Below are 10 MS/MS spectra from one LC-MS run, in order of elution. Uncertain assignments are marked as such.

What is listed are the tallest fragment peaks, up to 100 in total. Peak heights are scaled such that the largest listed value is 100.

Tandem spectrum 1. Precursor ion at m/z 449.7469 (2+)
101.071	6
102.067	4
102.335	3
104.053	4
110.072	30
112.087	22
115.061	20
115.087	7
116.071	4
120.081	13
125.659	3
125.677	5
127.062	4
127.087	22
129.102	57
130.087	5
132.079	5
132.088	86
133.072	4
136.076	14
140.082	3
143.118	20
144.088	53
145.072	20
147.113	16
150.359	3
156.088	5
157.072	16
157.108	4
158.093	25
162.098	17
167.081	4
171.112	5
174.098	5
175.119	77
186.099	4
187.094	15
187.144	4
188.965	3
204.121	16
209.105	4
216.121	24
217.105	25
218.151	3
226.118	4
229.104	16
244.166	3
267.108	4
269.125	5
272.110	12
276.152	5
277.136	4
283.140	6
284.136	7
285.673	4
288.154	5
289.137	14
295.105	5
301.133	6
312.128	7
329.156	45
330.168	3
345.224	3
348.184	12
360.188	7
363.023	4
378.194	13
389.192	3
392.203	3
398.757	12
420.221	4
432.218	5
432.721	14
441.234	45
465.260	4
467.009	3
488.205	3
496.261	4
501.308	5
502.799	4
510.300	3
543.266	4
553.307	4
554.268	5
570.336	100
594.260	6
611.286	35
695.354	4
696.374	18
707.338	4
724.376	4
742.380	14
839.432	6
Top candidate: unassigned
Neutral mass: 897.479 Da

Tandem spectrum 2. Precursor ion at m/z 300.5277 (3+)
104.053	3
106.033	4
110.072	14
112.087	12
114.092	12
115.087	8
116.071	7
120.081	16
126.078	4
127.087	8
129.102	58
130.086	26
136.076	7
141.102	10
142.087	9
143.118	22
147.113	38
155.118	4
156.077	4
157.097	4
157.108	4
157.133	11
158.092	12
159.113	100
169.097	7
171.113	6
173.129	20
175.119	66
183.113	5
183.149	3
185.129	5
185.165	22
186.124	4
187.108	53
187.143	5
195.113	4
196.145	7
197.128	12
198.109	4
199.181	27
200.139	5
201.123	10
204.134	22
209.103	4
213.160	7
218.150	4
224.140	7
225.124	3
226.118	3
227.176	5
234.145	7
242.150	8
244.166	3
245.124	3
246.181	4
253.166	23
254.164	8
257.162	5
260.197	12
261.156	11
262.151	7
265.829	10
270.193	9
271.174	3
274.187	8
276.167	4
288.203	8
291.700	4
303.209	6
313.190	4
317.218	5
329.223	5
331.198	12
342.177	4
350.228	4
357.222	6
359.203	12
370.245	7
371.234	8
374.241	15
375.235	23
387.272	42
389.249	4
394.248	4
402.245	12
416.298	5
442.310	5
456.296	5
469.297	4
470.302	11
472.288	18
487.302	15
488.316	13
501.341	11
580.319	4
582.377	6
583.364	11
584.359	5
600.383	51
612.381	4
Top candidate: ISVIRPSK
Match probability: 90%
Precursor error: +1.4 ppm; Cleavages seen: 6 of 7; Neutral mass: 898.561 Da; Stretches of unproven order: I1-S2
Assignments: y1-H2O+ (129.102); y5+ (600.383); y1+ (147.113); y1-NH3+ (130.086); a2+ (173.129); y4+ (487.302); R-NH3 immonium (112.087); y3+ (331.198); b2+ (201.123); y2+ (234.145); y5-H2O+ (582.377); b2-H2O+ (183.113); y3-H2O+ (313.190); y3-H2O++ (157.097); y6++ (350.228)

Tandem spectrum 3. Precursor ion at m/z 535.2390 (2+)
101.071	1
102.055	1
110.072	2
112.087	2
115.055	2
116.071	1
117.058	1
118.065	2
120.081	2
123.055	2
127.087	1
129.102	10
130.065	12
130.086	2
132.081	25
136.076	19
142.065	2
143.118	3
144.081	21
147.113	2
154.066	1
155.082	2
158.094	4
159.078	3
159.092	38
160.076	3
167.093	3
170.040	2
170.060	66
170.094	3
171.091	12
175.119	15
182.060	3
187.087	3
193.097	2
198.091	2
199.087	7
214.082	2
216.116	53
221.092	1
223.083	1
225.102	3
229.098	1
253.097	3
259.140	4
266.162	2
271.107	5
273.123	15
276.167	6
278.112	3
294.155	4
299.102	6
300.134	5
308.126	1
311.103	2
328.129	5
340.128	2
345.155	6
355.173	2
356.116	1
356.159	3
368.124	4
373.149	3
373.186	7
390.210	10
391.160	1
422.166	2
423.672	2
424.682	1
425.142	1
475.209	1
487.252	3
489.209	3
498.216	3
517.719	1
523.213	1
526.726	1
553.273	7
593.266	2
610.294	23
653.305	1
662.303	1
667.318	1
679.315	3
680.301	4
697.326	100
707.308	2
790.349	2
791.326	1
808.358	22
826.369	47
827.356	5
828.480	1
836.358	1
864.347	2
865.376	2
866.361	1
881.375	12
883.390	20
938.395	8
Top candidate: WE(+57.02)SGYNTR
Match probability: 70%
Could also be: none of these [30%]
Neutral mass: 1068.463 Da
Assignments: y6+ (697.326); W immonium (159.092); y5+ (610.294); y7+ (883.390); Y immonium (136.076); y1+ (175.119); y3+ (390.210); y3-NH3+ (373.186); y4+ (553.273); a2+ (345.155); y2+ (276.167); y2-NH3+ (259.140); y1-NH3+ (158.094); y6-NH3+ (680.301); b2+ (373.149); y6-H2O+ (679.315); R-NH3 immonium (112.087); y5-NH3+ (593.266); y7-H2O+ (865.376); int(SGYN) (422.166); y7-NH3+ (866.361); int(SGY) (308.126); precursor-NH3++ (526.726)

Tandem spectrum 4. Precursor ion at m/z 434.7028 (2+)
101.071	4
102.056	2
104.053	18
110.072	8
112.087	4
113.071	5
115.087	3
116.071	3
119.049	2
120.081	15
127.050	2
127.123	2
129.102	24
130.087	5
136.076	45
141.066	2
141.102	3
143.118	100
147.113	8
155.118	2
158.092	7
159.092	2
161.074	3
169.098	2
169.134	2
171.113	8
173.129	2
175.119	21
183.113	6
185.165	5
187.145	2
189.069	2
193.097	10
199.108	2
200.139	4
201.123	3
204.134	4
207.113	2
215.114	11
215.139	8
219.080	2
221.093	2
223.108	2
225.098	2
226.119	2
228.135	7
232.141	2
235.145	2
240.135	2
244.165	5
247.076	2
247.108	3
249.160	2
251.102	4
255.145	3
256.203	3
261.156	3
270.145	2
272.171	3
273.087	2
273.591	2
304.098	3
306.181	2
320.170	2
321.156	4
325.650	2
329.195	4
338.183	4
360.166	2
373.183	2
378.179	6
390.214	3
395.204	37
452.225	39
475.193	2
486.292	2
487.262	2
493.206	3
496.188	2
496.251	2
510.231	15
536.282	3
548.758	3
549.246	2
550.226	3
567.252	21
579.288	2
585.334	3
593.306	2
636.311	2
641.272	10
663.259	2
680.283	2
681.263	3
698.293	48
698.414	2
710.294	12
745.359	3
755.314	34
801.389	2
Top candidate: (+57.02)-LGMDGYR
Match probability: 70%
Could also be: LGMD(+57.02)GYR [5%]; none of these [25%]
Neutral mass: 867.391 Da
Assignments (first sequence): a1+ (143.118); y6+ (698.293); Y immonium (136.076); y3+ (395.204); y1+ (175.119); M immonium (104.053); y4+ (510.231); y5+ (641.272); int(GY-CO) (193.097); b1+ (171.113); b2+ (228.135); y1-NH3+ (158.092); y3-NH3+ (378.179); a2+ (200.139); R-NH3 immonium (112.087); y2-NH3+ (321.156); y2+ (338.183); y4-NH3++ (247.108); y4-NH3+ (493.206); y6-NH3+ (681.263); int(GMD) (304.098); int(GM-CO) (161.074); int(GM) (189.069); int(MD-CO) (219.080); int(MD) (247.076); int(GY) (221.093); y6-H2O+ (680.283); y2-H2O+ (320.170)

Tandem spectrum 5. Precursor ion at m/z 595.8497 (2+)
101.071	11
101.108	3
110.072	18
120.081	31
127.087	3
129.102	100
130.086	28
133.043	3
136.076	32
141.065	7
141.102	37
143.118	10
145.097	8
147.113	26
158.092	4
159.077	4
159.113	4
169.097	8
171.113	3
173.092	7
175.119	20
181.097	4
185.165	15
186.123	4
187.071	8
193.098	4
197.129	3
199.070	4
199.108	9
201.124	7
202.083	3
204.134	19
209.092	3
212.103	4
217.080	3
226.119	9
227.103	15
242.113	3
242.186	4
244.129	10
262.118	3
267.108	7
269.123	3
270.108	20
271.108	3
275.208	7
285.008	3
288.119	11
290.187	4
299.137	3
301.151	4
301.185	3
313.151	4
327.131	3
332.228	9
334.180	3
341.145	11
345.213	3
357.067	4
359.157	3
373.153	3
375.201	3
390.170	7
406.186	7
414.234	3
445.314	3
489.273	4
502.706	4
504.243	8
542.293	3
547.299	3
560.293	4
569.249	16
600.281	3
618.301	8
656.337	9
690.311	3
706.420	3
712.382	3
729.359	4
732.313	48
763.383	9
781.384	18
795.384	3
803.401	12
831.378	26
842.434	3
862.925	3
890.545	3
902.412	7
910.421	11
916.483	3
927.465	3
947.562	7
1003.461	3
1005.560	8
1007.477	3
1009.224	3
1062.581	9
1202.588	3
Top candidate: K(+57.02)DLQNFLKK
Match probability: 30%
Could also be: KDLQNFLK(+57.02)K [10%]; (+57.02)-KDLQNFLKK [5%]; none of these [55%]
Neutral mass: 1189.685 Da
Assignments (first sequence): y1-H2O+ (129.102); F immonium (120.081); y1-NH3+ (130.086); y1+ (147.113); b6+ (803.401); Q immonium (101.071); b5+ (656.337); y8+ (1005.560); y2+ (275.208); b2+ (301.151); b3+ (414.234); b7+ (916.483); K immonium (101.108); b4+ (542.293); y7+ (890.545)

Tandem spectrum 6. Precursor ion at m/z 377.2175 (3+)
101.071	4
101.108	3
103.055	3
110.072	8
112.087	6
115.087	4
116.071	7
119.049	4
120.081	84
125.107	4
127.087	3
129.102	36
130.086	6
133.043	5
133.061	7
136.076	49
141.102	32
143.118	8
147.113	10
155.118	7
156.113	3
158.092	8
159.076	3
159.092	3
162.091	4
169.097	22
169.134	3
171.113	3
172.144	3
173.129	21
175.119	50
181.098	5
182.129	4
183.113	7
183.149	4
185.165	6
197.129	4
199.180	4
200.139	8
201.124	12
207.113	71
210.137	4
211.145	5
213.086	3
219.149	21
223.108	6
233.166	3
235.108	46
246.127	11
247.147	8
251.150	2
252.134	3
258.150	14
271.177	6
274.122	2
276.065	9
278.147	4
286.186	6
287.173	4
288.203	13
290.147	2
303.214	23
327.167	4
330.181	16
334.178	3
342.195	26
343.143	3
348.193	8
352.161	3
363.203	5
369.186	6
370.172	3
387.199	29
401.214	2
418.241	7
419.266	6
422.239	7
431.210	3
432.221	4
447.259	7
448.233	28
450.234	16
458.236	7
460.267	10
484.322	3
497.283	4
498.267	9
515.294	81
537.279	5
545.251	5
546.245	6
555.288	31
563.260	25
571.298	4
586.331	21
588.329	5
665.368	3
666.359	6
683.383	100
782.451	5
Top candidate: LSFVPAPDRK
Match probability: 99%
Precursor error: +1.3 ppm; Cleavages seen: 8 of 9; Protein's organism: Homo sapiens; Neutral mass: 1128.631 Da; Stretches of unproven order: L1-S2
Assignments: y6+ (683.383); F immonium (120.081); y4+ (515.294); y1-H2O+ (129.102); y6++ (342.195); y2+ (303.214); a2+ (173.129); y5+ (586.331); b3-H2O+ (330.181); y4++ (258.150); b2+ (201.124); y1+ (147.113); y4-NH3+ (498.267); b3+ (348.193); b2-H2O+ (183.113); b4+ (447.259); y3+ (418.241); y1-NH3+ (130.086); y6-NH3+ (666.359); a4+ (419.266); int(PDR) (369.186); y2-NH3+ (286.186); R-NH3 immonium (112.087); y7+ (782.451); int(PAPDR) (537.279); y4-H2O+ (497.283); int(SFV) (334.178); y6-H2O+ (665.368); K immonium (101.108); y3-NH3+ (401.214)

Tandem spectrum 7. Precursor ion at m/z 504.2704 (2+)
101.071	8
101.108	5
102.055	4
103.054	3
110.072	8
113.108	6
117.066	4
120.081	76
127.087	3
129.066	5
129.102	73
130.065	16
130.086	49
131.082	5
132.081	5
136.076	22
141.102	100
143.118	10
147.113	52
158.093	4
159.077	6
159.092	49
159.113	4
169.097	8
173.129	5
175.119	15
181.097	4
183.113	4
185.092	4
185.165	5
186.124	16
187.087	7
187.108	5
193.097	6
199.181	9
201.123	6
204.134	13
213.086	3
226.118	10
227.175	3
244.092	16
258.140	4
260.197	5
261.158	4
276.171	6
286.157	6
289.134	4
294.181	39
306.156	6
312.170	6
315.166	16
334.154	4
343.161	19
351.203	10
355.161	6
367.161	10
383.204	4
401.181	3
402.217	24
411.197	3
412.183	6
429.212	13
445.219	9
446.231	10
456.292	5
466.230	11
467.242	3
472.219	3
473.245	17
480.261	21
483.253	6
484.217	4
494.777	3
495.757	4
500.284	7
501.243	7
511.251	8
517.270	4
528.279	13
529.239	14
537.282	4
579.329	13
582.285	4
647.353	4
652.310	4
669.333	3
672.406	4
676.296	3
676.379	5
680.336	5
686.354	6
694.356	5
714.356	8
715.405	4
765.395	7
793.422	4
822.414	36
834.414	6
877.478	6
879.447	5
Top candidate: no confident match
Neutral mass: 1006.526 Da

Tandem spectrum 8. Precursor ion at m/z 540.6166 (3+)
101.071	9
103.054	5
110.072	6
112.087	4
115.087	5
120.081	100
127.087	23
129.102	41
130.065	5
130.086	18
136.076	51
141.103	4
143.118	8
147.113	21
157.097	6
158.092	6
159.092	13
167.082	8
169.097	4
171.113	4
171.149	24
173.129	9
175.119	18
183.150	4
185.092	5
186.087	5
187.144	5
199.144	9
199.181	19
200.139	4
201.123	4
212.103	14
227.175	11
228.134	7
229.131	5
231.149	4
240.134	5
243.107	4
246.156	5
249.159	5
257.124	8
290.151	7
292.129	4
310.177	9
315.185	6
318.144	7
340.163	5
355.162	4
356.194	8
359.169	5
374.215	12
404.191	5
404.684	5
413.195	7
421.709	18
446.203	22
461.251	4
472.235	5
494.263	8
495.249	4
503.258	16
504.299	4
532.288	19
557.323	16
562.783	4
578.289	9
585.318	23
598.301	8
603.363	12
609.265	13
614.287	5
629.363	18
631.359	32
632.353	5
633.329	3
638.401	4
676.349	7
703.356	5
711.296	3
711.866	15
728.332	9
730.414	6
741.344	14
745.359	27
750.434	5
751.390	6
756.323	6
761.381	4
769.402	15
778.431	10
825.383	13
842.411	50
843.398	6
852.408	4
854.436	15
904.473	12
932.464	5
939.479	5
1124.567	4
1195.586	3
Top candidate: KFGGAAVFPNQEQAR
Match probability: 99%
Precursor error: +3.9 ppm; Cleavages seen: 9 of 14; Protein's organism: Homo sapiens; Neutral mass: 1618.828 Da; Stretches of unproven order: K1-A5, N10-Q11
Assignments: F immonium (120.081); y7+ (842.411); b7+ (631.359); y6+ (745.359); b6+ (532.288); y1+ (175.119); y7++ (421.709); y4+ (503.258); y7-NH3+ (825.383); a7+ (603.363); y3+ (374.215); b8+ (778.431); Q immonium (101.071); y6-NH3+ (728.332); int(GGAA) (257.124); y7-NH3++ (413.195); b3-H2O+ (315.185); y1-NH3+ (158.092); y5-NH3+ (614.287); int(PNQ) (340.163); int(FPN) (359.169); int(GGA) (186.087); y2+ (246.156); a8+ (750.434); y2-NH3+ (229.131); R-NH3 immonium (112.087); y8++ (495.249); b5+ (461.251)

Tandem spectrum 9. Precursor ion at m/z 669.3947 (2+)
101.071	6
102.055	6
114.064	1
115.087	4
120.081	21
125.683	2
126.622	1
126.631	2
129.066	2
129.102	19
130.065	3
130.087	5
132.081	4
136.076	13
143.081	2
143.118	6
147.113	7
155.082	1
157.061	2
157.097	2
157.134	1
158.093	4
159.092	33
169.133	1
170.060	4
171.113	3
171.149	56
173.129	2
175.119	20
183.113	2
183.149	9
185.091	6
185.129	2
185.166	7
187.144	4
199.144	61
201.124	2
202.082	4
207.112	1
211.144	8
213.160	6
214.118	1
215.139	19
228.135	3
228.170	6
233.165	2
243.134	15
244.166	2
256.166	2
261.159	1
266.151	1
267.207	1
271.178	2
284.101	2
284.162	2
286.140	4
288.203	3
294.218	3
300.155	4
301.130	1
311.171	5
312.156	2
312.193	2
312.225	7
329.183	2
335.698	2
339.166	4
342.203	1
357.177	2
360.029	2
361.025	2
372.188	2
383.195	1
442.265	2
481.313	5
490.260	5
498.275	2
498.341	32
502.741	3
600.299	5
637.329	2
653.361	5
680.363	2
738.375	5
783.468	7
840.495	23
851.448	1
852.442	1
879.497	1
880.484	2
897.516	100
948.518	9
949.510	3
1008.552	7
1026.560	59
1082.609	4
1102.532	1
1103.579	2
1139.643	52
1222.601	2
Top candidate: VVLEGGID(+57.02)PILR
Match probability: 75%
Could also be: none of these [25%]
Neutral mass: 1336.775 Da
Assignments: y8+ (897.516); b2+ (199.144); y9+ (1026.560); a2+ (171.149); y10+ (1139.643); y4+ (498.341); y7+ (840.495); y1+ (175.119); int(LE-CO) (215.139); int(LE) (243.134); int(PI-CO) (183.149); int(PI) (211.144); y6+ (783.468); y9-H2O+ (1008.552); b3+ (312.225); int(VL-CO) (185.166); int(GI-CO) (143.118); E immonium (102.055); int(VL) (213.160); y4-NH3+ (481.313); y5-NH3+ (653.361); y1-NH3+ (158.093); int(ID(+57.02)) (286.140); int(LEG) (300.155); y2+ (288.203); int(GI) (171.113); b3-H2O+ (294.218); int(GGI) (228.135); y2-NH3+ (271.178); int(LEGG) (357.177); y8-NH3+ (880.484); int(VLE) (342.203); int(ID(+57.02)P) (383.195)

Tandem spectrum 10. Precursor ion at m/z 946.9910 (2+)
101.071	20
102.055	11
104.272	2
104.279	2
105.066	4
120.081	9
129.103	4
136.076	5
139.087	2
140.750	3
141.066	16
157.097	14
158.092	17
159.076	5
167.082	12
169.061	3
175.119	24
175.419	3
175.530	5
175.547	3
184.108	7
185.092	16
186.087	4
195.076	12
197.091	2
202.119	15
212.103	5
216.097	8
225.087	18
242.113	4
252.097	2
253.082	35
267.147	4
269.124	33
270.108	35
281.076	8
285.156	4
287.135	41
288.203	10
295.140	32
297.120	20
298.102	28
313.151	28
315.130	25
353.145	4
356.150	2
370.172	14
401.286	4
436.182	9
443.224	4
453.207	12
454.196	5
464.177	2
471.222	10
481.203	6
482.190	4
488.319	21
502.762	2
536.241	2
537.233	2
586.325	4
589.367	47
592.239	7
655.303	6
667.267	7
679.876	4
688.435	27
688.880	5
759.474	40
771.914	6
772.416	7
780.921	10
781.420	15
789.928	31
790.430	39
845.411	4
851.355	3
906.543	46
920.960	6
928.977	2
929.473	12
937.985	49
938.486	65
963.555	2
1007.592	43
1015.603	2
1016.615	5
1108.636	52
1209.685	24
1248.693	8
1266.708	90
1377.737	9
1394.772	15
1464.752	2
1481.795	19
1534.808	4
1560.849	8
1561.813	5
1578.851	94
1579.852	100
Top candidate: (+57.02)-QEPSQGTTTFAVTSILR
Match probability: 40%
Could also be: QE(+57.02)PSQGTTTFAVTSILR [35%]; none of these [25%]
Neutral mass: 1891.967 Da
Assignments (first sequence): y15+ isotope (1579.852); y15+ (1578.851); y12+ (1266.708); precursor-H2O++ isotope (938.486); y10+ (1108.636); precursor-H2O++ (937.985); y5+ (589.367); y8+ (906.543); y9+ (1007.592); a2+ (287.135); y7+ (759.474); y15++ isotope (790.430); int(PSQ-H2O) (295.140); y15++ (789.928); b2-NH3+ (298.102); int(PSQ) (313.151); y6+ (688.435); b2+ (315.130); y1+ (175.119); y11+ (1209.685); y4+ (488.319); Q immonium (101.071); b2-H2O+ (297.120); y14+ (1481.795); a1+ (158.092); int(GT-H2O) (141.066); int(PS) (185.092); y13+ (1394.772); y15-NH3++ (781.420); int(PS-CO) (157.097); int(PSQG) (370.172); int(PS-H2O) (167.082); E immonium (102.055); y2+ (288.203); y15-H2O++ (780.921); int(PSQGT) (471.222); F immonium (120.081); y13-NH3+ (1377.737); y12-H2O+ (1248.693); int(SQ) (216.097); y15-H2O+ (1560.849); b6-NH3+ (667.267); b4-H2O+ (481.203); int(GT) (159.076); y13-H2O++ (688.880); y15-NH3+ (1561.813); y3+ (401.286); b1+ (186.087); b4-NH3+ (482.190)

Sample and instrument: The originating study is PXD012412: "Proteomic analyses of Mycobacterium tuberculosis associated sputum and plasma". Species listed for the study: Mycobacterium tuberculosis and Homo sapiens. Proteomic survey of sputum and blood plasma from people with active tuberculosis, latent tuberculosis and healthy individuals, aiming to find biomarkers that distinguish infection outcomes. Recorded for this sample: extract: FASP tryptic digest. Protease: trypsin. Run on Q Exactive, fragmented with HCD.